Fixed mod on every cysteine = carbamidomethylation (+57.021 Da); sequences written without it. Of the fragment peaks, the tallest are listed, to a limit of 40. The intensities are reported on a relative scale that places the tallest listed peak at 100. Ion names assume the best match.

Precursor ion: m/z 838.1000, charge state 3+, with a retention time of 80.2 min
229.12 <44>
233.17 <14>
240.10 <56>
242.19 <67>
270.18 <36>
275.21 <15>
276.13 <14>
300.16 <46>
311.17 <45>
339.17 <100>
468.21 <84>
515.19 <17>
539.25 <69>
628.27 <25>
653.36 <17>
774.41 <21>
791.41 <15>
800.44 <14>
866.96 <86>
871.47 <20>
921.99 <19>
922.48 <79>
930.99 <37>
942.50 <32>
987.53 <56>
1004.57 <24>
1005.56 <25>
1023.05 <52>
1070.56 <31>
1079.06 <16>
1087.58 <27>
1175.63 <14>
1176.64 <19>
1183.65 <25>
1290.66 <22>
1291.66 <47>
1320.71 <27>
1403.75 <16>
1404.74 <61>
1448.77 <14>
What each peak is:
275.21 → y2 +KK
653.36 → y5 +SQY
800.44 → y6 +F
871.47 → y7 +A
942.50 → y8 +A
1070.56 → y9 +Q
1183.65 → y10 +L
1320.71 → y11 +H
1448.77 → y12 +Q
774.41 → y13^2 +V
866.96 → y15^2 +GQ
930.99 → y16^2 +Q
987.53 → y17^2 +L
1023.05 → y18^2 +A
1087.58 → y19^2 +E
240.10 → b2 +[Gln->pyro-Glu]-QQ
339.17 → b3 +V
468.21 → b4 +E
539.25 → b5 +A
921.99 → y16-H2O^2
922.48 → y16-NH3^2
1079.06 → y19-NH3^2
311.17 → a3
229.12 → int. VE
300.16 → int. VEA
Assignment: [Gln->pyro-Glu]-QQVEALQGQVQHLQAAFSQYKK (99%)
Mods: cyclisation to pyroglutamate on the N-terminus | Theoretical neutral mass: 2511.2870 Da | Precursor error: -3.5 ppm | Share of listed intensity explained: 71% | Bond coverage: 16 of 21

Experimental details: Origin (species): Homo sapiens. Sample conditions: material: lung tissue; clinical group: lung adenocarcinoma tumor; method: nanoLC-MS/MS, Q Exactive Plus, data-dependent, label-free. Digestion enzyme: trypsin. Fragmented by HCD.